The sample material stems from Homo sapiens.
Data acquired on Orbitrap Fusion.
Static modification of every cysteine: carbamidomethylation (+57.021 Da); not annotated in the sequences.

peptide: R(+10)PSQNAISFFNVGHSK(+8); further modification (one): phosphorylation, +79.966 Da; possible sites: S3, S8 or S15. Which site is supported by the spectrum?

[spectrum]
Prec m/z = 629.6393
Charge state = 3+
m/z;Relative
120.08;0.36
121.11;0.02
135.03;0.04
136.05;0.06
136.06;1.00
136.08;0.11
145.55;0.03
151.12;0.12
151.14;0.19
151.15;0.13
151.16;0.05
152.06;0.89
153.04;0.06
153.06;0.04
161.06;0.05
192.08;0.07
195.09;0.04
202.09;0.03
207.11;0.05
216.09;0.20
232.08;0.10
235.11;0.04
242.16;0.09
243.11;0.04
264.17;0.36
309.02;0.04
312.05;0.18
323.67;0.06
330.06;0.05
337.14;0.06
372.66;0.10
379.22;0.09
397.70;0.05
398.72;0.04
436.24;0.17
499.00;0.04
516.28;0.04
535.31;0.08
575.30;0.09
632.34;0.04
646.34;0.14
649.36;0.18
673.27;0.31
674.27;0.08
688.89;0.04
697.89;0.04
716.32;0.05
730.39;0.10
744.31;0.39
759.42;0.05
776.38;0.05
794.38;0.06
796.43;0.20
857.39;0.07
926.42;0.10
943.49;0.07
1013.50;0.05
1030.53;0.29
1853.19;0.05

The location is S3: R(+10)PS(ph)QNAISFFNVGHSK(+8). The evidence from b5 at 673.27, b6 at 744.31 and y9 at 1030.53 fits S3 and not S8. Looking at b5 at 673.27, b6 at 744.31 and y9 at 1030.53, the match is with S3, not with S15.

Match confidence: confident
Peak identities: 120.08 Imm-F | 195.09 int GH | 207.11 int SF-CO | 216.09 b3^2 | 235.11 int SF | 242.16 y2 | 243.11 int QN | 264.17 b2 | 323.67 b6-H3PO4^2 | 337.14 b5^2 | 372.66 b6^2 | 379.22 y3 | 398.72 y7^2 | 436.24 y4 | 535.31 y5 | 575.30 b5-H3PO4 | 646.34 b6-H3PO4 | 649.36 y6 | 673.27 b5 | 674.27 b5 iso1 | 716.32 a6 | 744.31 b6 | 759.42 b7-H3PO4 | 796.43 y7 | 857.39 b7 | 926.42 b8-H2O | 943.49 y8 | 1013.50 y9-NH3 | 1030.53 y9